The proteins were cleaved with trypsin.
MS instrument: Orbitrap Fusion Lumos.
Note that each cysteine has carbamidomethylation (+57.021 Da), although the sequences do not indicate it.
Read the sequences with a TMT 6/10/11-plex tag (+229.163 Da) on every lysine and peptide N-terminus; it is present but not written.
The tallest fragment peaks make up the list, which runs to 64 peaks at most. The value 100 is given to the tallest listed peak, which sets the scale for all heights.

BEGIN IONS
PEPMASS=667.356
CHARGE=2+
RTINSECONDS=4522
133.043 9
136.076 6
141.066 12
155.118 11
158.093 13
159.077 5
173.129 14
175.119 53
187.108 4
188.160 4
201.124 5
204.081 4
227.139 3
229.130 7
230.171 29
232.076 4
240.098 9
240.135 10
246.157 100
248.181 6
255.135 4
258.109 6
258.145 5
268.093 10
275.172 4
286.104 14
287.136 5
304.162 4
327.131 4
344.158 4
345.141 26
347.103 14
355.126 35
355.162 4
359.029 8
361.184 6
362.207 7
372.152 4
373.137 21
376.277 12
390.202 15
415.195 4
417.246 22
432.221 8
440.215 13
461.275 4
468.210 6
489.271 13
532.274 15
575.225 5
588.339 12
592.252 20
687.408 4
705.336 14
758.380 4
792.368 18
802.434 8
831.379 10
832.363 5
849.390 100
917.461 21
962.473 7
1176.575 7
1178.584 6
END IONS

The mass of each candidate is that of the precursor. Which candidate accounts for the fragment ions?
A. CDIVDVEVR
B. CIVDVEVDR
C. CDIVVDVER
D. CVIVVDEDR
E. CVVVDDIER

The answer is E. Matched ions (b and y): 2 for A, 2 for B, 3 for C, 3 for D and 10 for E.

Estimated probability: 0.99
Fragment ions: 175.119 y1; 304.162 y2; 417.246 y3; 532.274 y4; 390.202 b1; 489.271 b2; 588.339 b3; 687.408 b4; 802.434 b5; 917.461 b6; 158.093 y1-NH3; 287.136 y2-NH3; 362.207 a1; 461.275 a2; 133.043 immonium C(cam); 230.171 intact tag